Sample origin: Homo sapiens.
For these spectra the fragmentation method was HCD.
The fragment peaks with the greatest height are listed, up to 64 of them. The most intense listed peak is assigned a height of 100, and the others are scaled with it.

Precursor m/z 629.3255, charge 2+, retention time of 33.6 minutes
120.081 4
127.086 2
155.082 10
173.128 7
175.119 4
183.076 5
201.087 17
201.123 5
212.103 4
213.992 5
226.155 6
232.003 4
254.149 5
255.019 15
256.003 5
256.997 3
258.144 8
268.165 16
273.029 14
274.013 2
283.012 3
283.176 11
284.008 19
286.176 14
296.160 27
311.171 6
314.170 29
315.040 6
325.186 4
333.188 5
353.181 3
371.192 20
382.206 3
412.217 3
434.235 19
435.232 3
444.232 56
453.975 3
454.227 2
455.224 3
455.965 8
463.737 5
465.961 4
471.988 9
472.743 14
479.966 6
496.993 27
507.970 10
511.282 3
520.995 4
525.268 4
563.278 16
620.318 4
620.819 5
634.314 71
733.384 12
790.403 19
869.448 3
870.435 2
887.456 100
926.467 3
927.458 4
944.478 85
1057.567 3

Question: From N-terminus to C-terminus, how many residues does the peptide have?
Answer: Residues: 13.

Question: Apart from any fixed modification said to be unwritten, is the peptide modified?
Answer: Yes. To be listed: acetylation on the N-terminus.

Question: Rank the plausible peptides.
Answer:
- (ac)-ASLGPGVAETGTR [99%]

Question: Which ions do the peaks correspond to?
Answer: y9+ = 887.46 | y10+ = 944.48 | y6+ = 634.31 | y9++ = 444.23 | b3+ = 314.17 | b3-H2O+ = 296.16 | b4+ = 371.19 | y4+ = 434.24 | y8+ = 790.40 | b2+ = 201.09 | internal-LGP = 268.17 | y5+ = 563.28 | y10++ = 472.74 | a3+ = 286.18 | y7+ = 733.38 | internal-GP = 155.08 | internal-SLG = 258.14 | internal-SL-CO = 173.13 | internal-GPGV = 311.17 | b2-H2O+ = 183.08 | y10-H2O++ = 463.74 | prec-H2O++ 13C = 620.82 | y3+ = 333.19 | internal-PGV = 254.15 | internal-SL = 201.12 | prec-H2O++ = 620.32 | internal-LGPG = 325.19 | internal-GPG = 212.10 | y1+ = 175.12 | b6+ = 525.27 | y10-NH3+ = 927.46 | y11+ = 1057.57 | y9-H2O++ = 435.23 | b4-H2O+ = 353.18 | y10-H2O+ = 926.47 | y9-H2O+ = 869.45 | internal-PGVAE = 454.23 | internal-GP-CO = 127.09 | y9-NH3+ = 870.44

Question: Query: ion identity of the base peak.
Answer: Peak m/z 887.456 -> y9+: the last 9 residues (PGVAETGTR), charge 1+.